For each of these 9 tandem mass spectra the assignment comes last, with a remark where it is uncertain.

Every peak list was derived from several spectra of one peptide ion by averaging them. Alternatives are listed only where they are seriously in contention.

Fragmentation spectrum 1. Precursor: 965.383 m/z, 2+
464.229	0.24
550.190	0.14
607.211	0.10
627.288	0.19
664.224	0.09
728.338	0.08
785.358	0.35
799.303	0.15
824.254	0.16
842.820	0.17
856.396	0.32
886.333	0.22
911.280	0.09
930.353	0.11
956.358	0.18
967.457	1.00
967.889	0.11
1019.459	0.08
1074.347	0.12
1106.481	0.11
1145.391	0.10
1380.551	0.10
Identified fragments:
y4 464.229
b6 550.190
b7 607.211
y5 627.288
b8 664.224
y6 728.338
y7 785.358
y15++ 799.303
b9 824.254
y16++ 842.820
y8 856.396
y17++ 886.333
b10 911.280
precursor-H2O++ 956.358
y9 1019.459
b11 1074.347
y10 1106.481
b12 1145.391
y13 1380.551
Peptide matches: {"ASSSGC[+57.0215]GGC[+57.0215]SYAGTYSETK": 0.99}
Cleavages seen: 13 of 18

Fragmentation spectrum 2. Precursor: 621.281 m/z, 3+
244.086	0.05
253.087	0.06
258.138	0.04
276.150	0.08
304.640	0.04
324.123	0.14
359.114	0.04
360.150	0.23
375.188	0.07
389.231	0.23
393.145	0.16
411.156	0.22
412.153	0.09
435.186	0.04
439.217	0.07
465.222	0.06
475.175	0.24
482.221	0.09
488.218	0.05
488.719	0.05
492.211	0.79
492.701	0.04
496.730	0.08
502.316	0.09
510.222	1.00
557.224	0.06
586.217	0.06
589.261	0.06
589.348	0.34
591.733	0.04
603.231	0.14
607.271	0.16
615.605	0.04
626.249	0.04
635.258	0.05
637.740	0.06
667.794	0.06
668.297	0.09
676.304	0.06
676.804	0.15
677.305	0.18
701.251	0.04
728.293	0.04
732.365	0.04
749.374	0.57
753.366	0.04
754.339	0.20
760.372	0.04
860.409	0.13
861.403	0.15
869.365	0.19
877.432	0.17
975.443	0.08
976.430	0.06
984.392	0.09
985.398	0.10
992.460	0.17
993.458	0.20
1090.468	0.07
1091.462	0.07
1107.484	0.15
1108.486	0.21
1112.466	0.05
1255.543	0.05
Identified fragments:
b2 253.087
y2-H2O 258.138
y2 276.150
b3 324.123
int. PFD 360.150
y6++ 375.188
y3 389.231
b4-H2O 393.145
b4 411.156
b4 iso1 412.153
b8++ 435.186
int. PFDD 475.175
a5 482.221
y8-H2O++ 488.218
y8-NH3++ 488.719
b5-H2O 492.211
b9++ 492.701
y4 502.316
b5 510.222
b10++ 557.224
b6-H2O 589.261
y5 589.348
b6 607.271
precursor-NH3+++ 615.605
y11-H2O++ 667.794
y11-NH3++ 668.297
y11++ 676.804
y11++ iso1 677.305
b13-H2O++ 728.293
y6-NH3 732.365
y6 749.374
b7 754.339
y7-H2O 860.409
y7-NH3 861.403
b8 869.365
y8-H2O 975.443
y8-NH3 976.430
b9 984.392
b9 iso1 985.398
y8 993.458
y9-H2O 1090.468
y9-NH3 1091.462
y9 1108.486
y10 1255.543
Peptide matches: {"DHASVPFDDQ[+0.9840]C[+57.0215]SILEK": 0.99}
Cleavages seen: 13 of 15

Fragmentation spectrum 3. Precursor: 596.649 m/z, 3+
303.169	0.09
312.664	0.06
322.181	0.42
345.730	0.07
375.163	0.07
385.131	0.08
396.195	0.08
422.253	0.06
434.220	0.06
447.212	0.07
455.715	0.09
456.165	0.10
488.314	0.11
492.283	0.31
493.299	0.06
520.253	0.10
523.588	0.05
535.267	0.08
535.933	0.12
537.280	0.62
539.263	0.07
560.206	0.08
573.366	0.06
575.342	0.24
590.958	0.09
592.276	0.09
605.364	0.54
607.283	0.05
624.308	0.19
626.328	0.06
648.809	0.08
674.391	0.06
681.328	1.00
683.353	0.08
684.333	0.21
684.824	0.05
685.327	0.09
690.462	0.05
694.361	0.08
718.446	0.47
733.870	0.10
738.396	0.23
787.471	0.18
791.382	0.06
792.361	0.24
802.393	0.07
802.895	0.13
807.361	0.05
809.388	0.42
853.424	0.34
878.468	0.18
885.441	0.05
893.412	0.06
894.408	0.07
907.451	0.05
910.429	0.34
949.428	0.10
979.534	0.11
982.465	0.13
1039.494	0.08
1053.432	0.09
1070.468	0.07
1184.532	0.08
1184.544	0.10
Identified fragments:
y2 303.169
y5++ 312.664
b3 322.181
int. LC[+57.0215]T 375.163
y7-H2O++ 396.195
y8-NH3++ 447.212
y8++ 455.715
b5 492.283
y4-NH3 520.253
y14+++ 535.267
y4 537.280
precursor-NH3+++ 590.958
y10++ 592.276
b6 605.364
y5-NH3 607.283
y5 624.308
b12++ 626.328
y11++ 648.809
y6 681.328
y12++ 684.333
y12++ iso1 684.824
y12++ iso2 685.327
a7 690.462
b7 718.446
y13++ 733.870
y7-H2O 791.382
y7-NH3 792.361
y14++ 802.393
y14++ iso1 802.895
y7 809.388
b8 878.468
y8-NH3 893.412
y8-NH3 iso1 894.408
y8 910.429
b9 979.534
y9-NH3 1053.432
y9 1070.468
Peptide matches: {"AIHVALLC[+57.0215]TQGSPHQR": 0.99}
Cleavages seen: 12 of 15

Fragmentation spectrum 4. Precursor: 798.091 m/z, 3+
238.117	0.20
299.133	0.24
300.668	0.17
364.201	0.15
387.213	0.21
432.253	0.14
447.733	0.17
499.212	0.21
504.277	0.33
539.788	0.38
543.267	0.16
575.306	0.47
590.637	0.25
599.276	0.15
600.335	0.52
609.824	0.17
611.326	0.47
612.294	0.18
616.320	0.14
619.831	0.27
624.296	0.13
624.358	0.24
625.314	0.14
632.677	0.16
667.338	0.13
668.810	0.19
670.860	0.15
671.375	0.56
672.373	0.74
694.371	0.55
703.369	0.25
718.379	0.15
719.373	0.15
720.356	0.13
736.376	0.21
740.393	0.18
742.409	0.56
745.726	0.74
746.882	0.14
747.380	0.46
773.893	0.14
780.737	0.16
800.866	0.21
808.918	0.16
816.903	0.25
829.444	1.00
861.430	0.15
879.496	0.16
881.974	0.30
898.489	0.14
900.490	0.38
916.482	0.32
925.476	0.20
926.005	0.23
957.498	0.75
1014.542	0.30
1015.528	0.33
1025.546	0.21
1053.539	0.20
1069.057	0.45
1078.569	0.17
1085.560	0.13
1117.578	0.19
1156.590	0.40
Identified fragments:
b3-H2O 238.117
y6++ 300.668
y4 432.253
b6 543.267
y6 600.335
b13-H2O++ 609.824
b7-H2O 612.294
y16++ 670.860
y7 671.375
b16++ 718.379
y8 742.409
b17++ 746.882
b19-H2O++ 816.903
y9 829.444
b20++ 861.430
y20++ 881.974
y10 900.490
y21-H2O++ 916.482
y21++ 925.476
y11 957.498
y12 1014.542
y12 iso1 1015.528
y23++ 1025.546
y24++ 1069.057
y13 1085.560
y25++ 1117.578
y14 1156.590
Peptide matches: {"ASPSSLSTALHLAAAGGASAAPAAVSR": 0.99}
Cleavages seen: 16 of 26

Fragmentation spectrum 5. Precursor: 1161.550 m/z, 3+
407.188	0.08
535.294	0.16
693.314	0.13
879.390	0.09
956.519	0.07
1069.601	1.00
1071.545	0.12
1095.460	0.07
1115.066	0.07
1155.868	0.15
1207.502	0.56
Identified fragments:
y3 407.188
b5 535.294
y6 693.314
y7 879.390
b9 956.519
b10 1069.601
y9 1095.460
precursor-NH3+++ 1155.868
y21++ 1207.502
Peptide matches: {"AIVHNPNPLLPPIFASDENTSC[+57.0215]SEWNTAMEK": 0.60, "another sequence or form": 0.40}

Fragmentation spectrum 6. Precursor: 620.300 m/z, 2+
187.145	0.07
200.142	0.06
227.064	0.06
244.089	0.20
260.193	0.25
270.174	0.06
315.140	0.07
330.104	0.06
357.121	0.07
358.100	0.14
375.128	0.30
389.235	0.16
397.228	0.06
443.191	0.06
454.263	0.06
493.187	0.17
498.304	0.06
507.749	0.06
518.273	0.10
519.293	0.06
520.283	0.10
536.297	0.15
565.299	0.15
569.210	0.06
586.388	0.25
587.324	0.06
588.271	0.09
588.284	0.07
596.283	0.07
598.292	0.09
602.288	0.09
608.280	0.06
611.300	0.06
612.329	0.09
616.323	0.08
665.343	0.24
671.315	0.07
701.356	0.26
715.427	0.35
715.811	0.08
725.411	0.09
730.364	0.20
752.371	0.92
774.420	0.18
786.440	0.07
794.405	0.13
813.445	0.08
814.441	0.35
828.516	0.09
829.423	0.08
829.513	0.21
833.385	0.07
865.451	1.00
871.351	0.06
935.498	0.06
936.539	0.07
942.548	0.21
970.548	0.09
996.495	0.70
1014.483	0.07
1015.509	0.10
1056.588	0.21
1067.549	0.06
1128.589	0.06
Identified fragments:
b2-NH3 227.064
b2 244.089
y2 260.193
b3-H2O 357.121
b3-NH3 358.100
b3 375.128
y3 389.235
int. SFEE 493.187
y4 518.273
y5 665.343
y6 752.371
y7 865.451
y8 996.495
Peptide matches: {"DQMLSFEELK": 0.99}
Cleavages seen: 7 of 9

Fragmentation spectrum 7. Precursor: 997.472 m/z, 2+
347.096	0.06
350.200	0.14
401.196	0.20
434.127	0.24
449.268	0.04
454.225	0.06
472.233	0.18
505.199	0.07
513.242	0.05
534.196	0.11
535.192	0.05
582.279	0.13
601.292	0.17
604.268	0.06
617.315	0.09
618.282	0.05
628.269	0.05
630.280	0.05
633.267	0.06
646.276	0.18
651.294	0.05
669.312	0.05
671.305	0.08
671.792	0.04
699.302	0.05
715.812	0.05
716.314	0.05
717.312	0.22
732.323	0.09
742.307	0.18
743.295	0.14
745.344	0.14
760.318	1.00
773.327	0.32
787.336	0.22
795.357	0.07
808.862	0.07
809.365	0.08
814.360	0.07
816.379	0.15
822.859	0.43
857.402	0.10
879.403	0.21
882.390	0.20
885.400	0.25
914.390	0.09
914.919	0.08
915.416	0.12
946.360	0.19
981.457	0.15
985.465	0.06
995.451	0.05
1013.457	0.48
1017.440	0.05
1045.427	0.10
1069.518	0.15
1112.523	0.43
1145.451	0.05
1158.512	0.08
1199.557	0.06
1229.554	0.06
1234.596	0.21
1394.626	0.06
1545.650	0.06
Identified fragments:
int. C[+57.0215]AD 347.096
y3 350.200
b4 401.196
int. SC[+57.0215]AD 434.127
y4 449.268
b5-H2O 454.225
b5 472.233
b6-H2O 582.279
y6-H2O 617.315
a7 732.323
b7-H2O 742.307
b7-NH3 743.295
b7 760.318
y7 795.357
y8 882.390
b9 914.390
y9 981.457
a10 985.465
b10-H2O 995.451
b10 1013.457
b11 1112.523
b12 1199.557
y12 1234.596
y13 1394.626
b15 1545.650
Peptide matches: {"ASLEAQC[+57.0215]PGVVSC[+57.0215]ADVLAF": 0.99}
Cleavages seen: 10 of 18

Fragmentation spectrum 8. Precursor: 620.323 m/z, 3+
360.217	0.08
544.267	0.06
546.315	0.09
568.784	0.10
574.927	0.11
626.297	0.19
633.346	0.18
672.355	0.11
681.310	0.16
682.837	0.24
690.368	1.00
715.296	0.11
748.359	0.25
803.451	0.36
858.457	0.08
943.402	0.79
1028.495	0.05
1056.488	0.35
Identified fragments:
y3 360.217
y5 546.315
y6 633.346
y7-H2O 672.355
b6 681.310
y7 690.368
y8 803.451
b8 943.402
a9 1028.495
b9 1056.488
Peptide matches: {"DIVHSEFDILGSSVNVK": 0.90}
Cleavages seen: 7 of 16

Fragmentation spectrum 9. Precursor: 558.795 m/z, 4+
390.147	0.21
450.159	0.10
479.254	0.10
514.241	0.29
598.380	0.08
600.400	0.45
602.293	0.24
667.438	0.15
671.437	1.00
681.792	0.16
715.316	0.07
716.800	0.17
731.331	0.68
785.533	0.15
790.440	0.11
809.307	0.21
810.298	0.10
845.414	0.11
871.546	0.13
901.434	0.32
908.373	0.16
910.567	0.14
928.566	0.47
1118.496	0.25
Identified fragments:
b3 390.147
int. HVLE 479.254
y5 600.400
b5 602.293
y6 671.437
b6 731.331
y8 871.546
b8 901.434
y9-H2O 910.567
y9 928.566
b10 1118.496
Peptide matches: {"DHHVLEIGC[+57.0215]GWGSLAIQLVK": 0.90}
Cleavages seen: 9 of 19

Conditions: Sampled organism(s): Zea mays. The peptide ions were fragmented by CID.